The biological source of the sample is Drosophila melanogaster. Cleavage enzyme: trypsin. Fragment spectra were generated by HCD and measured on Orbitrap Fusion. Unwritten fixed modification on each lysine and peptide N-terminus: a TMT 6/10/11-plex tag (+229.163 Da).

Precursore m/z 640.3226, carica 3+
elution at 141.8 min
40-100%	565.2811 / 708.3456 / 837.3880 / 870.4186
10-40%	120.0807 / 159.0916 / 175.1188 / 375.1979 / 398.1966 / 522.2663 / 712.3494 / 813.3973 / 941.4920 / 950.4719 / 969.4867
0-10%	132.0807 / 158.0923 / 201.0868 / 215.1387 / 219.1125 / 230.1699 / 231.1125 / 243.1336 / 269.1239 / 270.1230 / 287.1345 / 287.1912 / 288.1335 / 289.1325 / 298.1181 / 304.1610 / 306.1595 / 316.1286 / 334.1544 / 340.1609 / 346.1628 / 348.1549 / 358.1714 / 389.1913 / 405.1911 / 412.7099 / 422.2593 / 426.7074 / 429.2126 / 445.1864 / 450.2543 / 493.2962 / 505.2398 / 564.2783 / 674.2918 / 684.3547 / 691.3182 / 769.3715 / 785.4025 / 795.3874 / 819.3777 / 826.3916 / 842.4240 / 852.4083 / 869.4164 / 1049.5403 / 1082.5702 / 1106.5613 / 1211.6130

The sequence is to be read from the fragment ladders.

Precursor at m/z 640.3226 and 3+, hence neutral mass 1917.946 Da.

The y-ion series, read from the C-terminus, with a start of 19.018 (water plus a proton):
y1 175.1188: +156.1010 = R
y2 304.1610: +129.0422 = E
y3 375.1979: +71.0369 = A
y4 522.2663: +147.0684 = F
y5 708.3456: +186.0793 = W
y6 837.3880: +129.0424 = E
y7 950.4719: +113.0839 = L/I
y8 1049.5403: +99.0684 = V
y9 1106.5613: +57.0210 = G
What remains between the final y ion and the whole peptide (MH+)? 812.39 = an open gap

From the N-terminus, the b series, with one proton (1.007) as its origin:
b1 287.1912: +286.1839 = G with the terminal +229.16
b2 450.2543: +163.0631 = Y
b3 565.2811: +115.0268 = D
b4 712.3494: +147.0683 = F
b5 813.3973: +101.0479 = T
b6 870.4186: +57.0213 = G
b7 969.4867: +99.0681 = V
b8 1082.5702: +113.0835 = L/I
b9 1211.6130: +129.0428 = E

Spectrum assigned to GYDFTGVLEWFAER (calc. 1917.946 Da). The ladders do not distinguish L from I.

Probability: 99%
Fragment ions: immonium F = 120.0807, y1-NH3 = 158.0923, immonium W = 159.0916, y1 = 175.1188, internal AE = 201.0868, internal LE-CO = 215.1387, internal FA = 219.1125, intact tag = 230.1699, internal LE = 243.1336, y2-NH3 = 287.1345, b1 = 287.1912, internal EW-CO = 288.1335, internal EW-H2O = 298.1181, y2 = 304.1610, internal WF-CO = 306.1595, internal EW = 316.1286, internal WF = 334.1544, y5-NH3++ = 346.1628, internal FAE = 348.1549, y3-NH3 = 358.1714, y3 = 375.1979, internal WFA = 405.1911, a2 = 422.2593, internal LEW = 429.2126, b2 = 450.2543, y4-NH3 = 505.2398, y4 = 522.2663, b3 = 565.2811, a4 = 684.3547, y5-NH3 = 691.3182, y5 = 708.3456, b4 = 712.3494, a5 = 785.4025, b5-H2O = 795.3874, b5 = 813.3973, y6-H2O = 819.3777, y6 = 837.3880, a6 = 842.4240, b6-H2O = 852.4083, b6 = 870.4186, a7 = 941.4920, y7 = 950.4719, b7 = 969.4867, y8 = 1049.5403, b8 = 1082.5702, y9 = 1106.5613, b9 = 1211.6130